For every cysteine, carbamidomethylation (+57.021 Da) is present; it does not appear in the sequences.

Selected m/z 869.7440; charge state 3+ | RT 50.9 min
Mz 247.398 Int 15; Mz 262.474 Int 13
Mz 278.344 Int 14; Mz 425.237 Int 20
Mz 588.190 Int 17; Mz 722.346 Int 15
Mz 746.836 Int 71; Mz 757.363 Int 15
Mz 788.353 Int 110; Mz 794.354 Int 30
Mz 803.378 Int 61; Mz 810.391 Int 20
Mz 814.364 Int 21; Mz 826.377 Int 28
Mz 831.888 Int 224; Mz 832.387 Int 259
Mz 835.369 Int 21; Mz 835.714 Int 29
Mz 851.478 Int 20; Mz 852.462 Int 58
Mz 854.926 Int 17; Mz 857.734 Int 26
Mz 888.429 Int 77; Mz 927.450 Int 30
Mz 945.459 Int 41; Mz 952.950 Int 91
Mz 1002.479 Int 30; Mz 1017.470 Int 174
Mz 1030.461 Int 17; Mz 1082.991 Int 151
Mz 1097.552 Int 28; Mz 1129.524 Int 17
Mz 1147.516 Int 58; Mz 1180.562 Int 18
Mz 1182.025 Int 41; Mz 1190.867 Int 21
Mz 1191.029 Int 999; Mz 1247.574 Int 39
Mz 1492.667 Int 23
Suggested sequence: ILSEMEEIGIFTDVHDLEEMEK
P(correct): 99%
Mods: none
Formula: C113H179N25O41S2
Calculated mass: 2606.2132 Da
Mass error: -1.2 ppm
Explained intensity: 85%
Cleavages seen: 12 of 21
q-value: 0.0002
From protein: DNA polymerase I (polA, A0AB74Q1J9)
Neutral mass: 2606.210 Da
Order taken from the database: F11-D13, H15-K22
Interpreted peaks:
| m/z | ion |
|---|---|
| 1030.461 | y8 |
| 1129.524 | y9 +V |
| 1492.667 | y12 +FTD |
| 746.836 | y12²⁺ |
| 803.378 | y13²⁺ +I |
| 831.888 | y14²⁺ +G |
| 888.429 | y15²⁺ +I |
| 952.950 | y16²⁺ +E |
| 1017.470 | y17²⁺ +E |
| 1082.991 | y18²⁺ +M |
| 1147.516 | y19²⁺ +E |
| 1191.029 | y20²⁺ +S |
| 794.354 | y20³⁺ |
| 1247.574 | y21²⁺ +L |
| 945.459 | b8 |
| 1002.479 | b9 +G |
| 1182.025 | y20-H2O²⁺ |
| 425.237 | b4-H2O |
| 814.364 | b7-H2O |
| 927.450 | b8-H2O |
| 1097.552 | b10-H2O |
| 832.387 | y14²⁺ M+1 |

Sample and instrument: The sample derives from Staphylococcus aureus. Live cells labelled with biotinylated probes (2 µM) or DMSO, lysed in RIPA, streptavidin enrichment, on-bead trypsin digestion, C18 cleanup; nanoLC C18 60 min gradient, Orbitrap Exploris 480 DDA Top20; Proteome Discoverer 2.5. Experimental condition: strain: USA300 JE2; material: cells; medium: tryptic soy agar with 100 mM MgCl2; time: 24 h growth; extract: streptavidin enrichment of probe-labelled proteins. enzyme=trypsin. Method used for fragmentation: CID.